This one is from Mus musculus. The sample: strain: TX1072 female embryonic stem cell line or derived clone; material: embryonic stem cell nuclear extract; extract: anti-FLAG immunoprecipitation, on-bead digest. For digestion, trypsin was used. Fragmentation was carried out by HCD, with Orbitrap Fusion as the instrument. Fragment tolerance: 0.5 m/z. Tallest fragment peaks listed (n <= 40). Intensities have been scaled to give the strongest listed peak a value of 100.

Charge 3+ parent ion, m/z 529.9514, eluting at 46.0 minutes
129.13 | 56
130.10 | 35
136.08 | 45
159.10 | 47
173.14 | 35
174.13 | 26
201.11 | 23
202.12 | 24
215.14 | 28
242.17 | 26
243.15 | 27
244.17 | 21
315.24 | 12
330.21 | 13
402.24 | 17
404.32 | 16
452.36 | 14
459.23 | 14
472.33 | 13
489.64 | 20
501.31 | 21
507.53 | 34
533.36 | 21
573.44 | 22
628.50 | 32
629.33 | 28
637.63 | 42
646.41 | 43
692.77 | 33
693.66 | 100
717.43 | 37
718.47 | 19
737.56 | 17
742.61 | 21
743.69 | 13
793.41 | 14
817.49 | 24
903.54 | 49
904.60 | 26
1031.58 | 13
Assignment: NSLELQWALEKEK - 0.99
Theoretical neutral mass: 1586.8304 Da
Precursor error: +1.2 ppm
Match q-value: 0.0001
Protein's organism: Mus musculus
Observed mass: 1586.832 Da
Assigned peaks: 129.13 = y1-H2O, 159.10 = immonium W, 202.12 = b2, 315.24 = b3, 404.32 = y3, 452.36 = y7++, 533.36 = y4, 637.63 = y10++, 646.41 = y5, 693.66 = y11++, 717.43 = y6, 718.47 = y6 13C, 737.56 = y12++, 903.54 = y7, 904.60 = y7 13C, 1031.58 = y8